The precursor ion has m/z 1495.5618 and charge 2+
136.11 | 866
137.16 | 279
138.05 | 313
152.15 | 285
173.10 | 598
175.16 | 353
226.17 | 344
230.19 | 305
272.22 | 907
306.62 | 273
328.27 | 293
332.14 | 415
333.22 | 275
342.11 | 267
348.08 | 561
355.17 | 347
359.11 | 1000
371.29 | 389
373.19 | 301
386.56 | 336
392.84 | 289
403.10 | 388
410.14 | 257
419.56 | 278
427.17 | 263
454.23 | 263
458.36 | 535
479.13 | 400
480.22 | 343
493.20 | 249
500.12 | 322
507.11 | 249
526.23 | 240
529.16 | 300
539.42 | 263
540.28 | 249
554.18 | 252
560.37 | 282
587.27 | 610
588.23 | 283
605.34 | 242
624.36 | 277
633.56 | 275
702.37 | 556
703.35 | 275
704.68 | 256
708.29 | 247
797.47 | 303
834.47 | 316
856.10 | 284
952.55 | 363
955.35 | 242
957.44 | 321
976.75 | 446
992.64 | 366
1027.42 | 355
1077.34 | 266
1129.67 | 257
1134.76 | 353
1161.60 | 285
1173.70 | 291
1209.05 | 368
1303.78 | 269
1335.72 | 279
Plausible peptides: unassigned
Precursor neutral mass: 2989.109 Da

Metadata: The material is from Mus musculus. The measurements were made on Orbitrap Fusion Lumos. Low-resolution MS/MS; allow 0.5 m/z on fragment masses.